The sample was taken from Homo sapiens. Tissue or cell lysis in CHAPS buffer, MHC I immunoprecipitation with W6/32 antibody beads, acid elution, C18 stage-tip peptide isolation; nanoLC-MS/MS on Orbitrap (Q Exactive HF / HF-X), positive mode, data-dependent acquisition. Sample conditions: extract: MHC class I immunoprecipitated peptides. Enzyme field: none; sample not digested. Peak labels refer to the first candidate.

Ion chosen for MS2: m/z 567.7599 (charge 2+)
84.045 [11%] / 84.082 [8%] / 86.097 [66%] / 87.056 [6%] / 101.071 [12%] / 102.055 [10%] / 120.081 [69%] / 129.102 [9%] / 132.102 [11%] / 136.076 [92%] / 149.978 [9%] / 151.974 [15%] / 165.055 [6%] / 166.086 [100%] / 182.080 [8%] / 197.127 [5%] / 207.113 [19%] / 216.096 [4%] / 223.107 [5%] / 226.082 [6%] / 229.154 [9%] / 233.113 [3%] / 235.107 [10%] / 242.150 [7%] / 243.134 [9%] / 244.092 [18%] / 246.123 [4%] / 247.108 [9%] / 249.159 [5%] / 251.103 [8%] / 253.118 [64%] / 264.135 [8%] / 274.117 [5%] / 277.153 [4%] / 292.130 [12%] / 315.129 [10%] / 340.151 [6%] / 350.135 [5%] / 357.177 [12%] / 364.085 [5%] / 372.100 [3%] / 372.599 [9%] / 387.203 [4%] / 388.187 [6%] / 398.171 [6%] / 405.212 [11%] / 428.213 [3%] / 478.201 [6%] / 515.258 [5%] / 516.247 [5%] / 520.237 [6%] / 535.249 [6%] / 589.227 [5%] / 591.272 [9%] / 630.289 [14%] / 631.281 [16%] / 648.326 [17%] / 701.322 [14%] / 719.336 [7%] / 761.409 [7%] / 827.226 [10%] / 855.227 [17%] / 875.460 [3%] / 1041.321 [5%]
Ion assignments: y1 +F at 166.086; y2 +S at 253.118; b2 +QY at 292.130; b3 +L at 405.212; b6 +QDA at 719.336; y2-H2O at 235.107; y3-H2O at 398.171; b2-H2O at 274.117; b3-H2O at 387.203; b3-NH3 at 388.187; b4-H2O at 515.258; b4-NH3 at 516.247; b5-H2O at 630.289; b6-H2O at 701.322; a1 at 101.071; a2 at 264.135; internal QD-CO at 216.096; internal YS-CO at 223.107; internal LQ at 242.150; internal QD at 244.092; internal YL-CO at 249.159; internal YS at 251.103; internal YL at 277.153; internal QDA at 315.129; internal DAY at 350.135; internal LQD at 357.177; internal LQDA at 428.213; internal YLQD at 520.237; imm Q-NH3 at 84.045; imm L/I at 86.097; imm F at 120.081; imm Y at 136.076
Sequence: QYLQDAYSF
Confidence: high, 99%
Molecular formula: C53H71N11O17 | Calculated monoisotopic mass: 1133.5029 Da | Mass error: +2.0 ppm | Matched intensity: 69% | Bond coverage: 5 of 8 | Measured neutral mass: 1133.505 Da | Residues the ladder does not order: Q1-Y2, Q4-A6